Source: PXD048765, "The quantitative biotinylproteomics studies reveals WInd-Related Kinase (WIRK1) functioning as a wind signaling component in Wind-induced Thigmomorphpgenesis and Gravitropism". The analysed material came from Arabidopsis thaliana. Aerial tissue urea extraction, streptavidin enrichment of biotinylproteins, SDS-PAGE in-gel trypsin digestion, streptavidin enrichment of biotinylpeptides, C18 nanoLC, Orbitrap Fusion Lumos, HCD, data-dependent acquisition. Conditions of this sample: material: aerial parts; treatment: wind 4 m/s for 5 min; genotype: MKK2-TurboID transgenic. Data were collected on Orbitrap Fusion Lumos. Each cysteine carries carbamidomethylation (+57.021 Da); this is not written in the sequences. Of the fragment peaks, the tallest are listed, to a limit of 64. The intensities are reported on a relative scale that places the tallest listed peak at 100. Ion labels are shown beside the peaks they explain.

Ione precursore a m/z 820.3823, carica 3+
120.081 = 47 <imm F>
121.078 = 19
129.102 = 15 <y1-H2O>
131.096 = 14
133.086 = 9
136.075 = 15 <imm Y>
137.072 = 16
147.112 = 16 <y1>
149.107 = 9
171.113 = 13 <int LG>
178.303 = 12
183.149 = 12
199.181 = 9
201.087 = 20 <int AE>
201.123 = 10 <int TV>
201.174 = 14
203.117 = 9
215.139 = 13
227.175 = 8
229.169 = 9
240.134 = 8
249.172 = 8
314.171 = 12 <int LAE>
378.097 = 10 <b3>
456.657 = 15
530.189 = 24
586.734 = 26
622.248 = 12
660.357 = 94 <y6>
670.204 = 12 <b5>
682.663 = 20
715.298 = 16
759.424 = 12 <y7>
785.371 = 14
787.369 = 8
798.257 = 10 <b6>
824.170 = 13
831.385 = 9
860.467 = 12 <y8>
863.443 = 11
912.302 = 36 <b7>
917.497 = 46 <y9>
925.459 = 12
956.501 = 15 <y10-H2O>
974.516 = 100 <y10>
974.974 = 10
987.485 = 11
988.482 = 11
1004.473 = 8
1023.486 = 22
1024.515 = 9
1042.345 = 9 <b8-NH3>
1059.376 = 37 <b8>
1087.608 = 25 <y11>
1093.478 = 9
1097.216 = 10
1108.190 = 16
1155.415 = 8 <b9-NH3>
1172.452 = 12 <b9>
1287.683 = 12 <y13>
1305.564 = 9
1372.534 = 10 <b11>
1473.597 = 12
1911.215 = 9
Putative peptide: M(+15.99)DDEYQNFLAELGGTVPESSLK
Certainty: secure, 99%
Mods: oxidation on M1 | Calculated mass: 2458.1210 Da | Precursor error: +1.7 ppm | Cleavages seen: 13 of 21 | Protein's organism: Arabidopsis thaliana | Order taken from the database: M1-D3, E4-Y5, A10-E11, P17-L21